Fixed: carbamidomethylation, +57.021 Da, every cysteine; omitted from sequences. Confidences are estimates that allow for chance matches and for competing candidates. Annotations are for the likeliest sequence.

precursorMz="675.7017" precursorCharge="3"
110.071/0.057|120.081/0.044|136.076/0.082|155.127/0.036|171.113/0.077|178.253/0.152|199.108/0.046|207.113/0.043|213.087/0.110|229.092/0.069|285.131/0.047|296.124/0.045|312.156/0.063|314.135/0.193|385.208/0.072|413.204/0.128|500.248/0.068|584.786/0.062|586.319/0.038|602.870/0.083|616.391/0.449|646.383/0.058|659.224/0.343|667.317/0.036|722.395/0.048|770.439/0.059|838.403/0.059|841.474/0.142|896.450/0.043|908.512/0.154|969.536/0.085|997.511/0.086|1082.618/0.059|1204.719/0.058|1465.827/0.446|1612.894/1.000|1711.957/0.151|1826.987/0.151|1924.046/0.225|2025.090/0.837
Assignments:
y(1)+	155.13
y(6)+	616.39
y(11)+	1204.72
y(11)++	602.87
y(12)++	646.38
y(14)+	1465.83
y(15)+	1612.89
y(16)+	1711.96
y(17)+	1826.99
y(18)+	1924.05
b(2)+	199.11
b(3)+	314.14
b(4)+	413.20
b(11)++	584.79
b(3)-H2O+	296.12
a(2)+	171.11
a(4)+	385.21
precursor+	2025.09
internal PD	213.09
internal PDV	312.16
H immonium	110.07
F immonium	120.08
Proposed sequence: TPDVFSSSPLHLQPPPLGK[Label:13C(6)15N(2)]
How sure: 99%
Mods: a heavy SILAC label on K19; Molecular formula: C87[13C]6H145N21[15N]2O27; Monoisotopic mass: 2024.0822 Da; Precursor mass error: +0.5 ppm; Explained intensity: 73%; Cleavages seen: 10 of 18; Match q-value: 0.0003; From protein: Son of sevenless homolog 1 (SOS1, Q07889); Position in protein: 1222-1240; Species: Homo sapiens; Precursor neutral mass: 2024.083 Da; Residues the ladder does not order: P9-H11, L12-Q13, P14-G18

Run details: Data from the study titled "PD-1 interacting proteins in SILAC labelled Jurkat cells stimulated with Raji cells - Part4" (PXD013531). Biological source: Homo sapiens. Conditions of this sample: strain: Jurkat T cells with heavy-labelled Raji B cells; material: PD-1-OST affinity-purified complexes from cell lysate; extract: Strep-Tactin affinity purification. The protein sample was treated with trypsin for digestion. Source instrument: Orbitrap Fusion Lumos. Fragment m/z values are singly charged equivalents where a charge could be assigned, and as recorded otherwise.